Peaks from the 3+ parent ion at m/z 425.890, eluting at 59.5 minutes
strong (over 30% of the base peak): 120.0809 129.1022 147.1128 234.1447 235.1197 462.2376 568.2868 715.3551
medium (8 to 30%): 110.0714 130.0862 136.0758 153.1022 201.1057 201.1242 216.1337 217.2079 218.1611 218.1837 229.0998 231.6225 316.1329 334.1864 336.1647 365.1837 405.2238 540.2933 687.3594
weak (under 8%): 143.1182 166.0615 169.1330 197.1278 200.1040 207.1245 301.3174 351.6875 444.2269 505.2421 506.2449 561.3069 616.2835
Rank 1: PHVAYFVPMSK (confidence 99%)
Modifications: none; Molecular formula: C61H90N14O14S; Intensity explained: 85%; Backbone bonds with an ion: 9 of 10; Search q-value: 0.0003; Source protein: Tyrosine--tRNA ligase, cytoplasmic (Yars1, Q91WQ3); Protein positions: 48-58; Precursor neutral mass: 1274.648 Da; Residues whose order the peaks leave open: P1-H2
What each peak is: 147.1128 [y1]; 234.1447 [y2]; 365.1837 [y3]; 462.2376 [y4]; 231.6225 [y4(2+)]; 561.3069 [y5]; 235.1197 [b2]; 334.1864 [b3]; 405.2238 [b4]; 568.2868 [b5]; 715.3551 [b6]; 129.1022 [y1-H2O]; 130.0862 [y1-NH3]; 216.1337 [y2-H2O]; 444.2269 [y4-H2O]; 207.1245 [a2]; 540.2933 [a5]; 687.3594 [a6]; 169.1330 [internal-VP-CO]; 197.1278 [internal-VP]; 201.1057 [internal-PM-CO]; 229.0998 [internal-PM]; 316.1329 [internal-PMS]; 110.0714 [imm H]; 120.0809 [imm F]; 136.0758 [imm Y]

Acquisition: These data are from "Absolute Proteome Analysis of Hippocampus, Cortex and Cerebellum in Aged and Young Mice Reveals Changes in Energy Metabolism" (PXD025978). The sample was obtained from Mus musculus. Conditions of this sample: strain: C57BL/10J; extract: SDS lysate, MED FASP LysC and trypsin digest. Proteins were digested with trypsin. These are HCD spectra acquired on Q Exactive HF.